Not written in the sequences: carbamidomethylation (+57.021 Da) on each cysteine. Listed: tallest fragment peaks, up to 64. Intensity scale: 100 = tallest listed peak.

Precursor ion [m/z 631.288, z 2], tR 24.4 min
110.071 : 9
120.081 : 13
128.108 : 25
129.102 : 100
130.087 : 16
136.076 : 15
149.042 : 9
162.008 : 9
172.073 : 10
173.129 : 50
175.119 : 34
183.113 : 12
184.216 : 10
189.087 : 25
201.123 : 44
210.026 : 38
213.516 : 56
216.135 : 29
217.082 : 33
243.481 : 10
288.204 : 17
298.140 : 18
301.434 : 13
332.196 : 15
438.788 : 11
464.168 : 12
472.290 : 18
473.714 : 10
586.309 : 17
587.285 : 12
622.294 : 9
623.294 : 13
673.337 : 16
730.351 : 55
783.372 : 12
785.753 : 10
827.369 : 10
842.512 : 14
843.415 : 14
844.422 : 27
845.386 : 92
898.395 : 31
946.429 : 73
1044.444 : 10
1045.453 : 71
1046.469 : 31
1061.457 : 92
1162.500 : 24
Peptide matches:
* VTDTDGSTFYR, 0.99
Modifications: none; Chemical formula: C54H80N14O21; Theoretical neutral mass: 1260.5622 Da; Taxon: Danio rerio; Neutral mass: 1260.561 Da; Residues whose order the peaks leave open: T8-Y10
Fragment matches: [(175.119, "y1+"), (586.309, "y4+"), (673.337, "y5+"), (730.351, "y6+"), (845.386, "y7+"), (946.429, "y8+"), (473.714, "y8++"), (1061.457, "y9+"), (1162.500, "y10+"), (201.123, "b2+"), (827.369, "y7-H2O+"), (1044.444, "y9-NH3+"), (183.113, "b2-H2O+"), (298.140, "b3-H2O+"), (173.129, "a2+"), (622.294, "precursor-H2O++"), (189.087, "internal ST"), (217.082, "internal TD"), (120.081, "F immonium"), (136.076, "Y immonium")]

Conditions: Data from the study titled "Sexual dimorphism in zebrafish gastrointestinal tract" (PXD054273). The sample material stems from Danio rerio. The sample: material: gastrointestinal tract. Protease: trypsin. The fragmentation method was HCD, and the measurements were made on Q Exactive HF.